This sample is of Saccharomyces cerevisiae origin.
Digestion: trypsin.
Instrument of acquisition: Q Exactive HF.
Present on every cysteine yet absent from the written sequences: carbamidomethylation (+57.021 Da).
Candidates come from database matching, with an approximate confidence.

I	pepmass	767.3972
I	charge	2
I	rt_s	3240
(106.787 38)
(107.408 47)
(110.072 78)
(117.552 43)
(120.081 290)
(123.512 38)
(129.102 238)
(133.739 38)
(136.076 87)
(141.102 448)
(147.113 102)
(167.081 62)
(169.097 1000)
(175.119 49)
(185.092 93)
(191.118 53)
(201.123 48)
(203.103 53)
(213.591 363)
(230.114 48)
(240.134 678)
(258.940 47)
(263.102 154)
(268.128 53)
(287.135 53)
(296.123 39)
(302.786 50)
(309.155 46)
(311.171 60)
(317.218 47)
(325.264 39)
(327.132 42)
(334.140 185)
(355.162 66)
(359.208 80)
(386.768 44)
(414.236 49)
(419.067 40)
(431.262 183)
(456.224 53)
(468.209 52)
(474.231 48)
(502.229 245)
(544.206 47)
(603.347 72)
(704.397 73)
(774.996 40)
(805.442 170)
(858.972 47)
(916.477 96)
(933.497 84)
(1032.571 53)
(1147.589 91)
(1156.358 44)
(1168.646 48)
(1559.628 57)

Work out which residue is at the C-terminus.
Lysine (K)

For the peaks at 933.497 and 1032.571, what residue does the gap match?
Observed difference: 99.074. Matching residue: valine (V). Residue mass: 99.068.

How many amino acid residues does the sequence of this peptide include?
Number of residues: 15.

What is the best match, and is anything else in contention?
PAAFDVQTTTANGIK - 0.99

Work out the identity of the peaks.
120.081 [F immonium] | 129.102 [y1-H2O] | 141.102 [a2] | 147.113 [y1] | 169.097 [b2] | 185.092 [int TT-H2O] | 203.103 [int TT] | 230.114 [int QT] | 240.134 [b3] | 263.102 [int FD] | 287.135 [int TAN] | 317.218 [y3] | 334.140 [int AFD] | 414.236 [y4-NH3] | 431.262 [y4] | 502.229 [b5] | 603.347 [y6] | 704.397 [y7] | 805.442 [y8] | 916.477 [y9-NH3] | 933.497 [y9] | 1032.571 [y10] | 1147.589 [y11]

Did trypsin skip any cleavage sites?
None present.

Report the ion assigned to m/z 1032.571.
Identity of m/z 1032.571: y10 - the last 10 residues (VQTTTANGIK), charge 1+.